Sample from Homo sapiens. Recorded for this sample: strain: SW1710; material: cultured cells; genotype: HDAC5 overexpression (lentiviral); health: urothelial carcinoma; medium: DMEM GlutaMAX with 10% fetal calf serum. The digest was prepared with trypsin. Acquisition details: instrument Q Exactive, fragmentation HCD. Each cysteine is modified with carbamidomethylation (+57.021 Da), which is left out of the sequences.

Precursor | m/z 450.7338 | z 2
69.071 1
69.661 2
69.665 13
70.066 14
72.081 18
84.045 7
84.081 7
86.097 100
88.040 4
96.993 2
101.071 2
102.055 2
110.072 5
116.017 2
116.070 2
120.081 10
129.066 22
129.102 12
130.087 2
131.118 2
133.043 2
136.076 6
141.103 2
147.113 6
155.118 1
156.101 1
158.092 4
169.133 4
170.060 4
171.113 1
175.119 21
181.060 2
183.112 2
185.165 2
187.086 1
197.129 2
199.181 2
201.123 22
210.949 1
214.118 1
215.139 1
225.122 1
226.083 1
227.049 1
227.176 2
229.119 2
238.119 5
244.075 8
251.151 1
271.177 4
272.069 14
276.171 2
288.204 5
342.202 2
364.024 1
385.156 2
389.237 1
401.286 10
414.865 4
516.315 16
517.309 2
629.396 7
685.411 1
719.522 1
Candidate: (-17.03)-QCLDLLR
Confidence: near certain, 99%
Modified residues: cyclisation to pyroglutamate on the N-terminus | Elemental formula: C38H65N11O12S | Calculated mass: 899.4535 Da | Matched intensity: 57% | Bond coverage: 5 of 6 | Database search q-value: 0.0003 | Protein match: Eukaryotic translation initiation factor 3 subunit A (EIF3A, Q14152) | Taxon: Homo sapiens
Ion assignments: 84.045 = a1, 86.097 = immonium L/I, 88.040 = immonium D, 101.071 = immonium Q, 133.043 = immonium C(cam), 158.092 = y1-NH3, 175.119 = y1, 199.181 = int(LL-CO), 201.123 = int(LD-CO), 227.176 = int(LL), 229.119 = int(LD), 244.075 = a2, 271.177 = y2-NH3, 272.069 = b2, 288.204 = y2, 342.202 = int(LDL), 385.156 = b3, 401.286 = y3, 516.315 = y4, 629.396 = y5